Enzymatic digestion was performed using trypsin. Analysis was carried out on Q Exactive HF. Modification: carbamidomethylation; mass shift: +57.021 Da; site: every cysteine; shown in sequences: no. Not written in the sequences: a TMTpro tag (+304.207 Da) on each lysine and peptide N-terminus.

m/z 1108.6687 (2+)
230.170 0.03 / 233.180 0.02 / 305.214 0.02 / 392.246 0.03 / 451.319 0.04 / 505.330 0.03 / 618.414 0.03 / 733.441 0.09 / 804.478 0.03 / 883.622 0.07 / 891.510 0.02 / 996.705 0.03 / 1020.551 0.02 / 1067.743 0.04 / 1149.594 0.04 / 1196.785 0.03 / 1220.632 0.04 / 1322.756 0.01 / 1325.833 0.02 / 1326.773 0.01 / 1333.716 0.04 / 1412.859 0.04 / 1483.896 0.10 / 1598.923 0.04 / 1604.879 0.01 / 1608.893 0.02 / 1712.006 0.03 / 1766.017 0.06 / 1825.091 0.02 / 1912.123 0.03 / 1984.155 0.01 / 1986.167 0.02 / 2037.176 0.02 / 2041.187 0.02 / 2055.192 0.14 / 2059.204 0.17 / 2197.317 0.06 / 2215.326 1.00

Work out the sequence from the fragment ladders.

The 2+ precursor at m/z 1108.6687 corresponds to a neutral mass of 2215.323 Da.

y ions, from the C-terminus, starting at water plus a proton (19.018):
y1 451.319: +432.301 = K(+304.21)
y2 883.622: +432.303 = K(+304.21)
y3 996.705: +113.083 = L/I
y4 1067.743: +71.038 = A
y5 1196.785: +129.042 = E
y6 1325.833: +129.048 = E
y7 1412.859: +87.026 = S
y8 1483.896: +71.037 = A
y9 1598.923: +115.027 = D
y10 1712.006: +113.083 = L/I
y11 1825.091: +113.085 = L/I
Subtract the last y ion from the whole peptide (MH+): 391.24 = S with the terminal +304.21

b series, read from the N-terminus, starting from a proton (1.007):
b1 392.246: +391.239 = S with the terminal +304.21
b2 505.330: +113.084 = L/I
b3 618.414: +113.084 = L/I
b4 733.441: +115.027 = D
b5 804.478: +71.037 = A
b6 891.510: +87.032 = S
b7 1020.551: +129.041 = E
b8 1149.594: +129.043 = E
b9 1220.632: +71.038 = A
b10 1333.716: +113.084 = L/I
b11 1766.017: +432.301 = K(+304.21)
Step from the last b ion to MH+ less water: 432.30 = K(+304.21)

The peptide SLLDASEEAIKK is the match, with a theoretical mass of 2215.325 Da. The steps do not tell L from I, so the letters chosen there are not shown by the ladders.

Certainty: 0.99
Assignments:
tag ion: 305.214
b1: 392.246
y1: 451.319
b2: 505.330
b3: 618.414
b4: 733.441
b5: 804.478
y2: 883.622
b6: 891.510
y3: 996.705
b7: 1020.551
y4: 1067.743
b8: 1149.594
y5: 1196.785
b9: 1220.632
y6: 1325.833
b10: 1333.716
y7: 1412.859
y8: 1483.896
y9: 1598.923
y10: 1712.006
b11: 1766.017
y11: 1825.091